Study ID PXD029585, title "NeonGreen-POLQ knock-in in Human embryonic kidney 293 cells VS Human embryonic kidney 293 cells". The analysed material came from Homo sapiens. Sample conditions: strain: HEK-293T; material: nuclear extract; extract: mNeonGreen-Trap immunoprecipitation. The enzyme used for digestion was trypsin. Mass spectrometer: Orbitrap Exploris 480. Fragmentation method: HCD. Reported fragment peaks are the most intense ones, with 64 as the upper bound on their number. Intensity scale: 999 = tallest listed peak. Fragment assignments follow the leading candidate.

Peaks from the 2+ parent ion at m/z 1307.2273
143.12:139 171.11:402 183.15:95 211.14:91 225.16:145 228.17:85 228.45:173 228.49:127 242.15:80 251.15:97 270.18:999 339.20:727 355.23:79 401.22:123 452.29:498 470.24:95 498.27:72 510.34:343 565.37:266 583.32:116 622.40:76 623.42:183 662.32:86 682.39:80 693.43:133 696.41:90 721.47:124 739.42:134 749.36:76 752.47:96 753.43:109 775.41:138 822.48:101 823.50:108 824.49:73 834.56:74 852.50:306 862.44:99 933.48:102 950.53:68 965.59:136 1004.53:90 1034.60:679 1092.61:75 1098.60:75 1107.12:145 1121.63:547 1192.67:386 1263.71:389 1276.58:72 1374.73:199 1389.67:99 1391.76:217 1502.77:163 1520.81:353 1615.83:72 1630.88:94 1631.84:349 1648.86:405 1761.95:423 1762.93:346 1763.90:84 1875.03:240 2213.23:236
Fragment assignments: 270.18 b3; 339.20 int. PLQ; 1034.60 y9; 1121.63 y10; 452.29 int. PLQL; 1761.95 y16; 1648.86 y15; 171.11 b2; 1263.71 y12; 1192.67 y11; 1520.81 y14; 1631.84 y15-NH3; 510.34 y4; 852.50 b8; 565.37 int. PLQLI; 1875.03 y17; 2213.23 y20; 1391.76 y13; 1374.73 y13-NH3; 623.42 y5; 1107.12 y20(2+); 143.12 a2; 965.59 b9; 739.42 b7; 693.43 int. PLQLIQ; 401.22 b4; 823.50 y7; 251.15 int. IH; 752.47 y6; 183.15 int. PL-CO; 211.14 int. PL; 662.32 int. PNAEIH; 242.15 int. LQ; 355.23 int. LQL; 1098.60 y20-NH3(2+); 498.27 b5
Leading candidate: AVVMPLQLIQEQAASPNAEIHILK
Assignment confidence: near certain, 99%
Alternative assignments: none found
Modified residues: none
Chemical formula: C117H197N31O34S
Calculated monoisotopic mass: 2612.4360 Da
Mass error: +1.6 ppm
Cleavages seen: 17 of 23
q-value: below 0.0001
From protein: Kinesin-like protein KIF22 (KIF22, Q14807)
Neutral mass: 2612.440 Da
Stretches of unproven order: A1-V2, L6-Q7, P16-N17, H21-K24